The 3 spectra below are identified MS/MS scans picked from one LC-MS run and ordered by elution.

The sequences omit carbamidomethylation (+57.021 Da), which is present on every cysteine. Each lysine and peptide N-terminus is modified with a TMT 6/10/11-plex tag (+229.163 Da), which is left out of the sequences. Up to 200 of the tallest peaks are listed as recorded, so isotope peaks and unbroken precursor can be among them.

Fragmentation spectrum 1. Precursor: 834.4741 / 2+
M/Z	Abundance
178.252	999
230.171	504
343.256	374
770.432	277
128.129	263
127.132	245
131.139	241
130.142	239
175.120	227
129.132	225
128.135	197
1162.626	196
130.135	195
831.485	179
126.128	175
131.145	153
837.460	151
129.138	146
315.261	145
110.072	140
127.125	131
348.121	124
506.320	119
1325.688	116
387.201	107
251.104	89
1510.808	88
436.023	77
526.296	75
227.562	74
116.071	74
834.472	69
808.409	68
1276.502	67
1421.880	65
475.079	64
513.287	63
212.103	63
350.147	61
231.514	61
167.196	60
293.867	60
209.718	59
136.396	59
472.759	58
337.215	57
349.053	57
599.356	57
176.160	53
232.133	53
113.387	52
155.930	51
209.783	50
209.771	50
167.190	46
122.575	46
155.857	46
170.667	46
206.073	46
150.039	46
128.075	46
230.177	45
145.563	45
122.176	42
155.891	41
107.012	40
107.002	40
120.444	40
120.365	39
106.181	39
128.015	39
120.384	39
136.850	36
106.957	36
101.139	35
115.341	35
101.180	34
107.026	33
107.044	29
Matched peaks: 230.171 tag ion | 343.256 b1+ | 128.129 reporter | 127.132 reporter | 131.139 reporter | 130.142 reporter | 175.120 y1+ | 129.132 reporter | 128.135 reporter | 1162.626 y10+ | 130.135 reporter | 831.485 b5+ | 126.128 reporter | 131.145 reporter | 837.460 y7+ | 129.138 reporter | 315.261 a1+ | 110.072 immonium H | 127.125 reporter | 506.320 b2+ | 1325.688 y11+ | 387.201 y3+ | 526.296 b7-H2O++ | 834.472 p++ | 599.356 y5+
Peptide candidates:
- LYPVEHTVIPDR, high
Precursor mass error: +5.5 ppm; Matched intensity: 54%; Taxon: Desulfitobacterium hafniense

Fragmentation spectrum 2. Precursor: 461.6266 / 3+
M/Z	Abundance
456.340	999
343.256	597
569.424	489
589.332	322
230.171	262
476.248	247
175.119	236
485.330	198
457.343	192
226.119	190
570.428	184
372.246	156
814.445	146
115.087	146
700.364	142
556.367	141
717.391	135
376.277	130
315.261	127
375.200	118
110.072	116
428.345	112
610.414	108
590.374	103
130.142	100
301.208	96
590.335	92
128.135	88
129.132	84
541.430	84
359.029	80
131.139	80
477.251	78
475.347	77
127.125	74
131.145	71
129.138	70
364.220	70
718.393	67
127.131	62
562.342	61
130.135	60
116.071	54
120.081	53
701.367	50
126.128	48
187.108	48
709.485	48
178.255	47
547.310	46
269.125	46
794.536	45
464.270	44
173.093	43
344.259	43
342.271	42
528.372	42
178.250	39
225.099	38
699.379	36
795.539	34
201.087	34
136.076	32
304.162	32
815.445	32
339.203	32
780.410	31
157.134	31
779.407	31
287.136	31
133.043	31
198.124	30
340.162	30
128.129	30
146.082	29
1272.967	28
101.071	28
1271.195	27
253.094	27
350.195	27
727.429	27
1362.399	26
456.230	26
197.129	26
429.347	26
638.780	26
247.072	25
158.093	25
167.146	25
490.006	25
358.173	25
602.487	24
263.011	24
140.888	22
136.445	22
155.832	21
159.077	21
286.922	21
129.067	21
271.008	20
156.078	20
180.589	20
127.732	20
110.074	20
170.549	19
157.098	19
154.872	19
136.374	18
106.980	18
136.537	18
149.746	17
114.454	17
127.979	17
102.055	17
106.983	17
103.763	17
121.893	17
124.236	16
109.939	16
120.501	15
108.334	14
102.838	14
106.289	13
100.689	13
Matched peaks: 456.340 b2+ | 343.256 b1+ | 569.424 b3+ | 589.332 y5+ | 230.171 tag ion | 476.248 y4+ | 175.119 y1+ | 457.343 b2+ isotope | 226.119 internal PQ | 570.428 b3+ isotope | 814.445 y7+ | 700.364 y6-NH3+ | 717.391 y6+ | 315.261 a1+ | 375.200 y3+ | 428.345 a2+ | 130.142 reporter | 590.335 y5+ isotope | 128.135 reporter | 129.132 reporter | 541.430 a3+ | 131.139 reporter | 477.251 y4+ isotope | 127.125 reporter | 131.145 reporter | 129.138 reporter | 718.393 y6+ isotope | 127.131 reporter | 130.135 reporter | 701.367 y6-NH3+ isotope | 126.128 reporter | 794.536 b5+ | 464.270 y8++ | 173.093 internal TA | 344.259 b1+ isotope | 699.379 y6-H2O+ | 795.539 b5+ isotope | 201.087 internal AE | 304.162 y2+ | 815.445 y7+ isotope | 339.203 internal IPQ | 287.136 y2-NH3+ | 198.124 internal PQ-CO | 128.129 reporter | 101.071 immonium Q | 350.195 y6-H2O++ | 429.347 a2+ isotope | 158.093 y1-NH3+ | 358.173 y3-NH3+ | 102.055 immonium E
Peptide candidates:
- LLIPQLTAER, high
Precursor mass error: +6.1 ppm; Matched intensity: 67%; Taxon: Desulfitobacterium hafniense
Likely also present: AALALDVFSHDVK (4+, m/z 461.77): 372.246 b2+ | 376.277 y1+ | 475.347 y2+ | 485.330 b3+ | 556.367 b4+ | 590.374 y3+ | 727.429 y4+

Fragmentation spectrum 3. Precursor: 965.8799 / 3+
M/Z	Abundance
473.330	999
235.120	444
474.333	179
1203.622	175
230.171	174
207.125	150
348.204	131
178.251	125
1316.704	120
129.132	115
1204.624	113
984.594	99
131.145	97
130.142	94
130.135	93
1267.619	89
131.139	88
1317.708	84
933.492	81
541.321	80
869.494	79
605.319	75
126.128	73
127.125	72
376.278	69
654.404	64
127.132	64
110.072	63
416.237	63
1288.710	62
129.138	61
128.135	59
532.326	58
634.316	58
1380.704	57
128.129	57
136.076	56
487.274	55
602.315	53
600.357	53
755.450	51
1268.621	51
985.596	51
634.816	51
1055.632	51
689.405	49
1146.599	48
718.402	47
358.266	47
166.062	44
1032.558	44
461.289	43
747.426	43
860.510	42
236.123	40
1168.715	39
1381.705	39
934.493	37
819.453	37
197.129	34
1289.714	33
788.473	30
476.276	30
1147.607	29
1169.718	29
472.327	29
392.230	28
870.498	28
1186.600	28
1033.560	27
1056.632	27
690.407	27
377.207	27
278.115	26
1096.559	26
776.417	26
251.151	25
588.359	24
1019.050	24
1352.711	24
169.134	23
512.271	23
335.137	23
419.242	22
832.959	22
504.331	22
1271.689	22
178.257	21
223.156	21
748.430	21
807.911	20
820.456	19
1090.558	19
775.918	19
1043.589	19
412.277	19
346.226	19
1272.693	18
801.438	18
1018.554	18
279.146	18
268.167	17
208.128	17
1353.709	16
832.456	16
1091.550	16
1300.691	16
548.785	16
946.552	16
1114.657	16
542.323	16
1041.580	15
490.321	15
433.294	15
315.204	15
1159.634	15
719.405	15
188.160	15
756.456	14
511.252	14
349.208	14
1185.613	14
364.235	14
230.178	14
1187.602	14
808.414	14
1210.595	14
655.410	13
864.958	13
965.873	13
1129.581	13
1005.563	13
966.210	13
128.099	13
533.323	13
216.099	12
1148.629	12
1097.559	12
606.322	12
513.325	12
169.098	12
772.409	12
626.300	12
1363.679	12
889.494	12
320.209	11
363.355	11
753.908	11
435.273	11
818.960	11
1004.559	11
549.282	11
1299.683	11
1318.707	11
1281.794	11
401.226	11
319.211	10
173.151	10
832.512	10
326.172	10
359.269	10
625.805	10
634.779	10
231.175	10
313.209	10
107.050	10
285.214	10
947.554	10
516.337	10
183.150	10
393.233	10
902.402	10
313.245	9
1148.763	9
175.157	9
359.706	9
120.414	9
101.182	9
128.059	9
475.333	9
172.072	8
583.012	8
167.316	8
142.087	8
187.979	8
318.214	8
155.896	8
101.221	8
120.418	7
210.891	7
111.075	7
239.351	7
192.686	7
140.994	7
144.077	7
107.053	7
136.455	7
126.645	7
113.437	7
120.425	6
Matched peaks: 473.330 y2+ | 235.120 internal PH | 474.333 y2+ isotope | 1203.622 b20-NH3++ | 230.171 tag ion | 207.125 internal PH-CO | 348.204 internal IPH | 1316.704 b10-CH4SO+ | 129.132 reporter | 984.594 y7+ | 131.145 reporter | 130.142 reporter | 130.135 reporter | 1267.619 b9+ | 131.139 reporter | 1317.708 b10-CH4SO+ isotope | 933.492 b6+ | 541.321 b3-CH4SO+ | 869.494 b6-CH4SO+ | 605.319 b3+ | 126.128 reporter | 127.125 reporter | 376.278 y1+ | 654.404 b4-CH4SO+ | 127.132 reporter | 110.072 immonium H | 129.138 reporter | 128.135 reporter | 532.326 internal PHLIA | 1380.704 b10+ | 128.129 reporter | 136.076 immonium Y | 755.450 b5-CH4SO+ | 1268.621 b9+ isotope | 985.596 y7+ isotope | 1055.632 y8+ | 689.405 y4+ | 1146.599 b8-CH4SO+ | 718.402 b4+ | 358.266 y1-H2O+ | 1032.558 b7-CH4SO+ | 461.289 internal IPHL | 236.123 internal PH isotope | 1168.715 y9+ | 1381.705 b10+ isotope | 934.493 b6+ isotope | 819.453 b5+ | 197.129 internal PV | 788.473 y5+ | 476.276 b2+ | 1147.607 b8-CH4SO+ isotope | 1169.718 y9+ isotope | 870.498 b6-CH4SO+ isotope | 1033.560 b7-CH4SO+ isotope | 1056.632 y8+ isotope | 690.407 a4+ | 377.207 b1+ | 278.115 internal NY | 1096.559 b7+ | 251.151 internal HL | 588.359 y3+ | 1352.711 a10+ | 169.134 internal PV-CO | 512.271 internal PVVTD | 335.137 internal YNG | 223.156 internal HL-CO | 807.911 b12++ | 820.456 b5+ isotope | 412.277 b2-CH4SO+ | 801.438 b5-H2O+ | 268.167 internal GIP | 208.128 internal PH-CO isotope | 1353.709 a10+ isotope | 542.323 b3-CH4SO+ isotope | 719.405 b4+ isotope | 756.456 b5-CH4SO+ isotope | 349.208 internal IPH isotope | 364.235 internal HLI | 808.414 b12++ isotope | 1210.595 b8+ | 655.410 b4-CH4SO+ isotope | 965.873 p+++ | 966.210 p+++ isotope | 216.099 internal TN | 1097.559 b7+ isotope | 606.322 b3+ isotope | 169.098 internal AP | 1363.679 b10-NH3+ | 435.273 y6-H2O++ | 1318.707 b10-CH4SO+ 2nd isotope | 1281.794 y10+ | 359.269 y1-H2O+ isotope | 231.175 tag ion isotope | 475.333 y2+ 2nd isotope | 172.072 internal NG | 111.075 immonium H isotope | 144.077 internal NG-CO
Peptide candidates:
- M(ox)VELTNYNGIPHLIAPVVTDPK, high
Precursor mass error: +6.8 ppm; Matched intensity: 75%; Taxon: Desulfitobacterium hafniense

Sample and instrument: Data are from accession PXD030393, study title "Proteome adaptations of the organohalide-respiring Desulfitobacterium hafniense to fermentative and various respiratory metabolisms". The biological source of the sample is Desulfitobacterium hafniense DCB-2. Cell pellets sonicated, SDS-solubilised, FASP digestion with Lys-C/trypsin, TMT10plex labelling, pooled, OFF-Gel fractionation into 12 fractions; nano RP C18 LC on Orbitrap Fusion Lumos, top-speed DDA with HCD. Sample details: strain: DCB-2; material: cells; extract: OFF-Gel peptide fraction; fraction: 05. Proteolysis was carried out with trypsin. Instrument = Orbitrap Fusion Lumos; fragmentation = HCD.